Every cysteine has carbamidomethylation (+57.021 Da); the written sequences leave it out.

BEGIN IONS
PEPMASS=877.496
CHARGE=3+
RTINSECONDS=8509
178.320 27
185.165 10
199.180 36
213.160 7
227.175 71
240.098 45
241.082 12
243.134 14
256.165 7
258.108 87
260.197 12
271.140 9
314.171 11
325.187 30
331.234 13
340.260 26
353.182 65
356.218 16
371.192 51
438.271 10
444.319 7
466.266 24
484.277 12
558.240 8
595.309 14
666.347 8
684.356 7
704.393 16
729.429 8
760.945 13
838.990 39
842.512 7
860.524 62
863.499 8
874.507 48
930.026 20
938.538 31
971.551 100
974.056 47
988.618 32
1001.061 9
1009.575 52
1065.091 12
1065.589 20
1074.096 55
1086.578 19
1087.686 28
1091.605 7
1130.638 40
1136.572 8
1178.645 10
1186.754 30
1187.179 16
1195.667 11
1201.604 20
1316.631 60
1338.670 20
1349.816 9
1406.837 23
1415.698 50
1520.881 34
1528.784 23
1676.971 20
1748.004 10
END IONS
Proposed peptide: EQIIEAAQAGVNGYVVKPFTALALK
Assignment confidence: tentative, 45%
Also possible: EQIIEAAQAGVNGYVVKPFTAIALK - tentative, 45%
I/L variants: identical fragment masses.
Observed mass: 2629.466 Da
Ion assignments (best match):
| m/z | ion |
|---|---|
| 260.197 | y2 |
| 331.234 | y3 |
| 444.319 | y4 |
| 860.524 | y8 |
| 988.618 | y9 |
| 1087.686 | y10 |
| 1186.754 | y11 |
| 1349.816 | y12 |
| 1406.837 | y13 |
| 1520.881 | y14 |
| 760.945 | y14^2 |
| 1676.971 | y16 |
| 838.990 | y16^2 |
| 1748.004 | y17 |
| 874.507 | y17^2 |
| 938.538 | y18^2 |
| 974.056 | y19^2 |
| 1009.575 | y20^2 |
| 1074.096 | y21^2 |
| 1130.638 | y22^2 |
| 1187.179 | y23^2 |
| 258.108 | b2 |
| 371.192 | b3 |
| 484.277 | b4 |
| 684.356 | b6 |
| 842.512 | y8-H2O |
| 930.026 | y18-NH3^2 |
| 1001.061 | y20-NH3^2 |
| 1065.091 | y21-H2O^2 |
| 1065.589 | y21-NH3^2 |
| 240.098 | b2-H2O |
| 241.082 | b2-NH3 |
| 353.182 | b3-H2O |
| 466.266 | b4-H2O |
| 595.309 | b5-H2O |
| 666.347 | b6-H2O |
| 199.180 | internal II-CO |
| 227.175 | internal II |
| 243.134 | internal IE |
| 256.165 | internal ALA |
| 271.140 | internal AAQ |
| 314.171 | internal IEA |
| 356.218 | internal IIE |

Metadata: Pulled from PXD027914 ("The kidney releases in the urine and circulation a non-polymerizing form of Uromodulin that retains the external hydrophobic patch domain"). Conditions of this sample: organism: Homo sapiens; method: Orbitrap Fusion Lumos, trypsin digest, EThcD. The sample was digested using trypsin. Fragmentation mode: HCD.